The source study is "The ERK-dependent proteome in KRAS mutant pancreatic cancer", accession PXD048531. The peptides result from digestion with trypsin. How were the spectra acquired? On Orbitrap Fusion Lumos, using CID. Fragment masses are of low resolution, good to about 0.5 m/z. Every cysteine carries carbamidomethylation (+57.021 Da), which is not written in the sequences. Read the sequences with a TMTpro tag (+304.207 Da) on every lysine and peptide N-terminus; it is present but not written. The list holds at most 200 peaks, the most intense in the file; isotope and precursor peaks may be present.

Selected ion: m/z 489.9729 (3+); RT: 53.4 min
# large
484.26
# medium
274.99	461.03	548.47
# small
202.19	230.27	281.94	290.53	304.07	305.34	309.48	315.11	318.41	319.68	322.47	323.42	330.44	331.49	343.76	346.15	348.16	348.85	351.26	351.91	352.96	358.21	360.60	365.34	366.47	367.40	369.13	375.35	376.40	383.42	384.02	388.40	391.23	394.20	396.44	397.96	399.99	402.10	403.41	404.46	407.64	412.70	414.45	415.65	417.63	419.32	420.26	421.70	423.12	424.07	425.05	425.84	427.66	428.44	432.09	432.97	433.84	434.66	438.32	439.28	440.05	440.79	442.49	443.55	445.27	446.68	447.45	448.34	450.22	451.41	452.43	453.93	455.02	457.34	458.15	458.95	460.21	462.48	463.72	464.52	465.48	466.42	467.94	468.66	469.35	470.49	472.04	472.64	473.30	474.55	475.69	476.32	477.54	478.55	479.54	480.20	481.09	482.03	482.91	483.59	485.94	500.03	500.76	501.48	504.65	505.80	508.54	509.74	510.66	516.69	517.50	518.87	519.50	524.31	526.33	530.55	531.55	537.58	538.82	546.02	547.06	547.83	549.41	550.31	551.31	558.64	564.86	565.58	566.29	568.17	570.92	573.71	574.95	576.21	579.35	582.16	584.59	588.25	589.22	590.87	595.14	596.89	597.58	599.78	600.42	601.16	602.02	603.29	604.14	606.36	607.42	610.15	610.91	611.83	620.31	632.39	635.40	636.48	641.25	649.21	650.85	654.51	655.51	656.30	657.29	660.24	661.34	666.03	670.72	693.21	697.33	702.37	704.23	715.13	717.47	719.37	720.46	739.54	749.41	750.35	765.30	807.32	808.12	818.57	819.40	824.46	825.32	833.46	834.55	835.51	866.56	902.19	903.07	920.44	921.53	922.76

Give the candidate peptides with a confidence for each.
TISINSPK (confident)

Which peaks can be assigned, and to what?
y1 +K 451.41, y2 +P 548.47, y2^2+ 274.99, y3 +S 635.40, y3^2+ 318.41, y4^2+ +N 375.35, b4 719.37, b6 +NS 920.44, b6^2+ 461.03, prec-H2O^3+ 484.26, y2 isotope 549.41, y3 isotope 636.48, b4 isotope 720.46

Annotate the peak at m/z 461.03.
Peak m/z 461.03 -> b6^2+: the first 6 residues (TISINS), charge 2+.

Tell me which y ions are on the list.
y1, y2, y3 and y4.

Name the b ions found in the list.
b4 and b6.

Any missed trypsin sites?
Missed cleavages: none.